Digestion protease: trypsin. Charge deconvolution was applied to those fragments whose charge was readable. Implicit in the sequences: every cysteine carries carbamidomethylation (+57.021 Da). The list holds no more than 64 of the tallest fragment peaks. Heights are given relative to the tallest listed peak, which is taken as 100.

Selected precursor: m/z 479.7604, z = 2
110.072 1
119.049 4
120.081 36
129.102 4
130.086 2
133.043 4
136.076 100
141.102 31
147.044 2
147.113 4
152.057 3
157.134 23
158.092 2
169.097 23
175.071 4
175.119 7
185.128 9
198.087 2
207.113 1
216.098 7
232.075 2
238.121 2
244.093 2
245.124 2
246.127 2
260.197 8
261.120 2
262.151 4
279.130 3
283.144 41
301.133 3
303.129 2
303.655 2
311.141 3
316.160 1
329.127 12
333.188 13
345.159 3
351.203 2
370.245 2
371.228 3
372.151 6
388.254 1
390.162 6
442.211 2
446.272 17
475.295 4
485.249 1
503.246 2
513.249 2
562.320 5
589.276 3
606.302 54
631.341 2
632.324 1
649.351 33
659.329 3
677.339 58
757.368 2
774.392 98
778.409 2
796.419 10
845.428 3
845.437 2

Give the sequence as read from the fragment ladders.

Precursor m/z 479.7604 at 2+ works out to 957.506 Da neutral mass.

y series, C-terminal residue first, counted from water plus a proton (19.018):
y1 175.119: +156.101 = R
y2 262.151: +87.032 = S
y3 333.188: +71.037 = A
y4 446.272: +113.084 = L/I
y5 606.302: +160.030 = C(+57.02)
y6 677.339: +71.037 = A
y7 774.392: +97.053 = P
y8 845.428: +71.036 = A
Last y ion to whole peptide (MH+): 113.09 = L/I

b series, read from the N-terminus, beginning at a proton (1.007):
b2 185.128: +184.121 = perhaps A + L/I (order unknown)
b? 513.249: +328.121 = an unresolved gap

For the matched peptide, LAPACLASR, the calculated mass is 957.507 Da. The steps do not tell L from I, so the letters chosen there are not shown by the ladders.

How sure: very high
What each peak is:
mz,ion
133.043,immonium C(cam)
141.102,internal AP-CO
157.134,a(2)
158.092,y(1)-NH3
169.097,internal AP
175.119,y(1)
185.128,b(2)
232.075,internal AC
245.124,y(2)-NH3
262.151,y(2)
303.655,y(5)++
316.160,y(3)-NH3
329.127,internal PAC
333.188,y(3)
345.159,internal ACL
442.211,internal PACL
446.272,y(4)
513.249,b(5)
589.276,y(5)-NH3
606.302,y(5)
659.329,y(6)-H2O
677.339,y(6)
757.368,y(7)-NH3
774.392,y(7)
845.428,y(8)